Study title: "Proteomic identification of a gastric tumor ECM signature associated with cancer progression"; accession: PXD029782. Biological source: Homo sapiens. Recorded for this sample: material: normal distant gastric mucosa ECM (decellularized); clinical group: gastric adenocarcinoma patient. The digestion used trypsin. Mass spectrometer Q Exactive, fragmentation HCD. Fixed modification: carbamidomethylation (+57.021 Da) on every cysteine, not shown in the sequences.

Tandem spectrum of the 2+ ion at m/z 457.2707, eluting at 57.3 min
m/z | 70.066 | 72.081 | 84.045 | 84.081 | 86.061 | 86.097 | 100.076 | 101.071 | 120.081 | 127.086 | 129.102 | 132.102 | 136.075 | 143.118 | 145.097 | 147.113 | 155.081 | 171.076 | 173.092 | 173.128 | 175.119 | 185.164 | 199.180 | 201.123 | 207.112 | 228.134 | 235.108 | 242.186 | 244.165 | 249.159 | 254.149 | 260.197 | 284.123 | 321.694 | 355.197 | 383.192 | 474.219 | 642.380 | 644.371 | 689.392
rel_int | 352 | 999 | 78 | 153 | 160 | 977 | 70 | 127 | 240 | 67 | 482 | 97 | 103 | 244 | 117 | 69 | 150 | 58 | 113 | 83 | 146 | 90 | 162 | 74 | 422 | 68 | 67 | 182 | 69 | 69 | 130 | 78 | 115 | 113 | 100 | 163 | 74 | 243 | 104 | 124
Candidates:
- ATVPDAVLK	95%
Mods: none
Elemental formula: C41H72N10O13
Calculated mass: 912.5280 Da
Mass error: -1.3 ppm
Bond coverage: 4 of 8
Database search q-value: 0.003
Protein: Potassium-transporting ATPase alpha chain 1 (ATP4A, P20648)
Residues: 608-616
Protein's organism: Homo sapiens
Order not fixed by the main ion series: A1-T2, P4-V7
Fragment ions: immonium V (72.081) | immonium L/I (86.097) | y1-H2O (129.102) | immonium P (70.066) | y6 (642.380) | y2-H2O (242.186) | int VPDA (383.192) | immonium K-NH3 (84.081) | b2-H2O (155.081) | b3-H2O (254.149) | a2 (145.097) | int PDA (284.123) | y6²⁺ (321.694) | b2 (173.092) | int TV-CO (173.128) | y2 (260.197) | int TV (201.123) | y1 (147.113) | a3 (244.165)